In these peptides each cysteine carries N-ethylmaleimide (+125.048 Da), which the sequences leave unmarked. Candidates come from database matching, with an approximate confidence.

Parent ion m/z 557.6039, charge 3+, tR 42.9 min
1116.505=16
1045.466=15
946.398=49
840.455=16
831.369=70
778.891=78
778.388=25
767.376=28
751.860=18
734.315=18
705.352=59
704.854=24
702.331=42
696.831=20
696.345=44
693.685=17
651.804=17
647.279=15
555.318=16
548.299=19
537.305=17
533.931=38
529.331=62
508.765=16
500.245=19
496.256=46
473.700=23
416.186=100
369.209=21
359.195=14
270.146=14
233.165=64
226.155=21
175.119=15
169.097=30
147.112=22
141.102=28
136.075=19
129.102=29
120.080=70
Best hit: APVTSVAVDPSM(ox)MGHR (confidence 90%) / APVTSVAVDPSMM(ox)GHR (confidence 10%)
Explained intensity: 47%
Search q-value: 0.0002
Measured neutral mass: 1669.790 Da
Stretches of unproven order: S5-V6, M13-H15
Identified fragments (best match):
416.186 y7^2+
831.369 y7
946.398 y8
702.331 y13^2+
533.931 y15^3+
169.097 b2
141.102 a2
473.700 y8^2+
369.209 b4
500.245 y4
734.315 y6
751.860 y14^2+
651.804 y12^2+
537.305 b6-H2O
840.455 b9
1116.505 y10
555.318 b6
1045.466 y9
647.279 y5
175.119 y1
359.195 int(TSVA)

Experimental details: The study covers Yarrowia lipolytica and Rhodotorula toruloides. The sample: strain: IFO0880; material: cells; method: label-free data-dependent acquisition, Orbitrap Fusion Lumos. Protease for the digest: trypsin. Fragment ions were generated by HCD.